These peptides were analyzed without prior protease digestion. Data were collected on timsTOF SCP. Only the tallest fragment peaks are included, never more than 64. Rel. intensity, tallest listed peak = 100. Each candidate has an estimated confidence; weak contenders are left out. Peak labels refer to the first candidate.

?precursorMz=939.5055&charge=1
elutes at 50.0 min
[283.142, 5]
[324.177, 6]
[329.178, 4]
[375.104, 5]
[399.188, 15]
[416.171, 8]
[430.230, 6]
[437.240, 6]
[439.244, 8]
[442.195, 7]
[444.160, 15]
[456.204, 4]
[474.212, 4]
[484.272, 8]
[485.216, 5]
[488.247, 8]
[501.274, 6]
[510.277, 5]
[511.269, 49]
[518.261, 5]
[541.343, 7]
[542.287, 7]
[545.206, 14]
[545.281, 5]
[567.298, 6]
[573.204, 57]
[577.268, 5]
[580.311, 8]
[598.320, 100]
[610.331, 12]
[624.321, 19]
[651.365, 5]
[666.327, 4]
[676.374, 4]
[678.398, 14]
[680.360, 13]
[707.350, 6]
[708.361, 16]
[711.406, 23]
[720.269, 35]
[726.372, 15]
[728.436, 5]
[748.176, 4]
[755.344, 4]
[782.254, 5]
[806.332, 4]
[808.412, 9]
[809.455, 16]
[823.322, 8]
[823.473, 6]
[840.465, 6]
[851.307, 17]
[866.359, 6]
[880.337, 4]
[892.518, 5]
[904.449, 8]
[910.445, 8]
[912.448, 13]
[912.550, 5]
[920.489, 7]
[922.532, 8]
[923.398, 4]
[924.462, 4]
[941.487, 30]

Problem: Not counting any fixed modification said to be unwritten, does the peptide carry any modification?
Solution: Nope.

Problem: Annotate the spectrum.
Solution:
* 430.23 = y5
* 501.27 = y6
* 598.32 = y7
* 711.41 = y8
* 439.24 = b4
* 510.28 = b5
* 567.30 = b6
* 624.32 = b7
* 808.41 = b9
* 580.31 = y7-H2O
* 283.14 = int. PAGG

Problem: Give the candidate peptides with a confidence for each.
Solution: MPLPAGGPSI (0.99)

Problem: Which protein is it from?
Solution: Nuclear receptor corepressor 1 (NCOR1, O75376), residues 1796 to 1805.

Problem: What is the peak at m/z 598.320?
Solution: The peak at m/z 598.320 is y7: the last 7 residues (PAGGPSI), charge 1+.

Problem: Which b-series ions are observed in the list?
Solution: b4, b5, b6, b7 and b9.

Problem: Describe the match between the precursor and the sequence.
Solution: theoretical_mz=939.4968; error=+9.2 ppm.